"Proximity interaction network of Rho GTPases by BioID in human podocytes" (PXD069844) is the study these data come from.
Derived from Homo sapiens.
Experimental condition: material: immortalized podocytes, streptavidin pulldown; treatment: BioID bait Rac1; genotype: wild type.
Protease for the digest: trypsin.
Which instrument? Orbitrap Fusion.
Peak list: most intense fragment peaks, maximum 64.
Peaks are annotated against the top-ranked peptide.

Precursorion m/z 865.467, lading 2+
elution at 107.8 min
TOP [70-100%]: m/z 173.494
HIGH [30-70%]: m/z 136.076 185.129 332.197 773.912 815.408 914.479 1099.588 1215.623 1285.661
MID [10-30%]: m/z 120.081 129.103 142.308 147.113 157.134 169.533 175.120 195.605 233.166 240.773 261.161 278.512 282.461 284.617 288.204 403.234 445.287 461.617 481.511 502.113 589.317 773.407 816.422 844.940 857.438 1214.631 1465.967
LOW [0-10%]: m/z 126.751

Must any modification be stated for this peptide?
No, nothing to report.

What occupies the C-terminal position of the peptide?
R, arginine.

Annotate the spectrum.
{"b3": 332.20, "y8": 914.48, "y14 2+ M+1": 773.91, "y12": 1285.66, "y10": 1099.59, "y7": 815.41, "b2": 185.13, "imm. F": 120.08, "y14 2+": 773.41, "y11": 1214.63, "a2": 157.13, "y1": 175.12, "b4": 445.29}

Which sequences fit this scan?
* AIFLADGKVFTTGFSR, probability 99%

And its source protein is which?
Coronin-1B (CORO1B, Q9BR76), residues 226 to 241.